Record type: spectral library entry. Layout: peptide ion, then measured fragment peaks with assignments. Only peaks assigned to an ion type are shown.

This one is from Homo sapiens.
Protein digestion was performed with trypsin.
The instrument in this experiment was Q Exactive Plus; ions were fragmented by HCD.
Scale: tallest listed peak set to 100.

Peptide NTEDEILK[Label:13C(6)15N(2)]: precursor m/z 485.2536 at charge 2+
102.055, 29 immonium E
137.117, 48 y(1)-H2O
155.128, 100 y(1)
188.103, 54 a(2)
199.071, 28 b(2)-NH3
216.098, 88 b(2)
268.211, 67 y(2)
374.118, 26 int EDE
625.364, 82 y(5)
736.395, 25 y(6)-H2O
Assignment confidence: confident

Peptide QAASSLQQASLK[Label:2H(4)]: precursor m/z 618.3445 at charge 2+
133.128, 30 y(1)-H2O
134.112, 15 y(1)-NH3
151.138, 42 y(1)
172.108, 50 a(2)
173.129, 75 int SL-CO
182.093, 38 b(2)-H2O
183.077, 15 b(2)-NH3
200.103, 48 b(2)
201.124, 66 int SL
254.113, 29 b(3)-NH3
264.223, 14 y(2)
271.141, 24 b(3)
341.144, 14 b(4)-NH3
351.254, 31 y(3)
422.294, 26 y(4)
550.351, 29 y(5)
609.344, 100 parent-H2O 2+
661.387, 22 y(6)-NH3
668.336, 15 b(7)-H2O
678.410, 40 y(6)
791.495, 36 y(7)
878.527, 50 y(8)
954.471, 13 b(10)-H2O
965.559, 60 y(9)
1036.595, 67 y(10)
Assignment confidence: fairly confident

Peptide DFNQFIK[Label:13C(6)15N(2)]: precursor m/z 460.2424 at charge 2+
120.081, 47 immonium F
137.117, 9 y(1)-H2O
155.127, 32 y(1)
235.108, 100 a(2)
243.109, 25 int NQ
245.092, 4 b(2)-H2O
262.117, 3 int FN
263.102, 7 b(2)
268.211, 13 y(2)
276.135, 2 int QF
377.144, 3 b(3)
390.177, 21 int FNQ
415.281, 11 y(3)
525.327, 3 y(4)-H2O
526.313, 6 y(4)-NH3
543.339, 7 y(4)
640.356, 11 y(5)-NH3
657.381, 32 y(5)
Assignment confidence: confident

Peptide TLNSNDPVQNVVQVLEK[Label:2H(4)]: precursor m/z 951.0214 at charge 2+
151.138, 51 y(1)
187.144, 100 a(2)
215.139, 50 b(2)
262.170, 15 y(2)-H2O
280.178, 23 y(2)
329.180, 19 b(3)
393.263, 39 y(3)
492.331, 24 y(4)
538.294, 19 int PVQNV
620.393, 37 y(5)
645.282, 18 b(6)
719.460, 35 y(6)
1060.614, 27 y(9)
1256.753, 92 y(11)
1371.778, 23 y(12)
Assignment confidence: confident